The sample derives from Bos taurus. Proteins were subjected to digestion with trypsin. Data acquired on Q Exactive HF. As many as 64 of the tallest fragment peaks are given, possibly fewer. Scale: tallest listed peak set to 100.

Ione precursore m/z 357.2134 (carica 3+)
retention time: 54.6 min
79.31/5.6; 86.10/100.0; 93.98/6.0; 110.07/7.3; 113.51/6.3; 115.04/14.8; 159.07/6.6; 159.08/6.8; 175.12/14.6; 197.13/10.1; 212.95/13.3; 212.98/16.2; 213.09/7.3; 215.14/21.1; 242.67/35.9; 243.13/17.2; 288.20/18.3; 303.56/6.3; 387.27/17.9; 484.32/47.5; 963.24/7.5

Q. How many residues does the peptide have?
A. It contains 9 residues.

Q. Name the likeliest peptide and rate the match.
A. LEETLPVIR [99%]

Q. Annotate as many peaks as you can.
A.
immonium L/I	86.10
y4	484.32
y4^2	242.67
a2	215.14
y2	288.20
y3	387.27
b2	243.13
y1	175.12
int PV	197.13

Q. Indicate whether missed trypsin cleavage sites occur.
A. No.

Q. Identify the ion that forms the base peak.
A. Ion: immonium L/I. m/z: 86.10. Corresponds to the immonium ion of leucine or isoleucine.

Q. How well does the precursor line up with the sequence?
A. Expected m/z 357.2132; deviation +0.4 ppm.